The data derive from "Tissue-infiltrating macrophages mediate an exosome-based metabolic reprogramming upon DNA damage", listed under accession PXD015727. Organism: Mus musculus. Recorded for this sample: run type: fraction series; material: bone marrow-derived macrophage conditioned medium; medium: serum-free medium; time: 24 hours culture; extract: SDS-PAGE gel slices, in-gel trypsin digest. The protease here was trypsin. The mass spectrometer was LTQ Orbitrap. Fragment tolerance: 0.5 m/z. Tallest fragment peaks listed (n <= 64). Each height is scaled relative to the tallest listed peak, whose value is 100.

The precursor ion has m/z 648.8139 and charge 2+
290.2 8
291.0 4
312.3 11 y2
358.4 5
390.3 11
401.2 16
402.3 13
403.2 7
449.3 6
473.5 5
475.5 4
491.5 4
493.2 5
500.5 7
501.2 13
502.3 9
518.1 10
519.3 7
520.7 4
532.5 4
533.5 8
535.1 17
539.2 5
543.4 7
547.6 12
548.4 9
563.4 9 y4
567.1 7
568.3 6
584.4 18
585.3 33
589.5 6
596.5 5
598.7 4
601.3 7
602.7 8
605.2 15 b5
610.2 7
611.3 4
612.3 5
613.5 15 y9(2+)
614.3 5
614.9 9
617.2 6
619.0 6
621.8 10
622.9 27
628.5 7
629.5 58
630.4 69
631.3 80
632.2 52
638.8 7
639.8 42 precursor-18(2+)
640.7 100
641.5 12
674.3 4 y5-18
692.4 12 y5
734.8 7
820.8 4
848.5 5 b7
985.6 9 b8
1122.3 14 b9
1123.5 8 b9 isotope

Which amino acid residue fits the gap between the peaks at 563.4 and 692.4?
The spacing of 129.0 matches glutamate (E), whose residue mass is 129.0.

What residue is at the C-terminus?
The residue is arginine (R).

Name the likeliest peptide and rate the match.
ANQYKENHHR
Confidence: very strong
Other contenders: none

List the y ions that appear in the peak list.
y2, y4, y5 and y9.

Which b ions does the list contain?
b5, b7, b8 and b9.